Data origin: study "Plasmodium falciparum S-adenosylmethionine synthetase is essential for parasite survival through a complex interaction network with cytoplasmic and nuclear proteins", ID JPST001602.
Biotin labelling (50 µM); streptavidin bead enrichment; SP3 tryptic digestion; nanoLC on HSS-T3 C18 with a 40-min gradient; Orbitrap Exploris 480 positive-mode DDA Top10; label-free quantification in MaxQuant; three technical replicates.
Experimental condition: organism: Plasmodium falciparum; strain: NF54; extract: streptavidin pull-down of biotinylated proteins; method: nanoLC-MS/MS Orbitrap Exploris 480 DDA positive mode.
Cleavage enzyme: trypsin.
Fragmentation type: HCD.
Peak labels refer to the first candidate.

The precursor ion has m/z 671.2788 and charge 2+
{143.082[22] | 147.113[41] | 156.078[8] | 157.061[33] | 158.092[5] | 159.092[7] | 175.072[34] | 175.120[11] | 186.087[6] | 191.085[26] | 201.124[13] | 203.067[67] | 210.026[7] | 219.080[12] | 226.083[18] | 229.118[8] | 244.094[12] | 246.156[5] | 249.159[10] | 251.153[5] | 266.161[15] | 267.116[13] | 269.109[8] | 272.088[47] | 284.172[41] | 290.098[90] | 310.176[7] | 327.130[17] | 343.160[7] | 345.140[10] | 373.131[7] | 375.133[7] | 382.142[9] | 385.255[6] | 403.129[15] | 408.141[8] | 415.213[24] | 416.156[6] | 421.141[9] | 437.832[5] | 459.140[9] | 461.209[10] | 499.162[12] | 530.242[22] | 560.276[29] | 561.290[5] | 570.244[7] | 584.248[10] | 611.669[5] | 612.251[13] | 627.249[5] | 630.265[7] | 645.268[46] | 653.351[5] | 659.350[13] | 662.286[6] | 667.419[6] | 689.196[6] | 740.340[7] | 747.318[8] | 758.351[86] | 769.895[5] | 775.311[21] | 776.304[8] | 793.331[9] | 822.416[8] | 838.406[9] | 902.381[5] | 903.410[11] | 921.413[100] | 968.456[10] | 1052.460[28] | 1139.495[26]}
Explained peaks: 147.11 = y1 +K, 284.17 = y2 +H, 415.21 = y3 +M, 530.24 = y4 +D, 645.27 = y5 +D, 758.35 = y6 +L, 921.41 = y7 +Y, 461.21 = y7^2+, 1052.46 = y8 +M, 1139.50 = y9 +S, 570.24 = y9^2+, 203.07 = b2 +SD, 290.10 = b3 +S, 421.14 = b4 +M, 266.16 = y2-H2O, 627.25 = y5-H2O, 740.34 = y6-H2O, 903.41 = y7-H2O, 272.09 = b3-H2O, 403.13 = b4-H2O, 175.07 = a2, 191.09 = internal-SM-CO, 201.12 = internal-LD-CO, 219.08 = internal-SM, 229.12 = internal-LD, 269.11 = internal-MH, 382.14 = internal-SMY, 499.16 = internal-DDMH
Likeliest peptide: SDSMYLDDMHK, probability 0.99
Mass error: +4.0 ppm; Share of listed intensity explained: 65%; Neutral mass: 1340.543 Da; Residues whose order the peaks leave open: S1-D2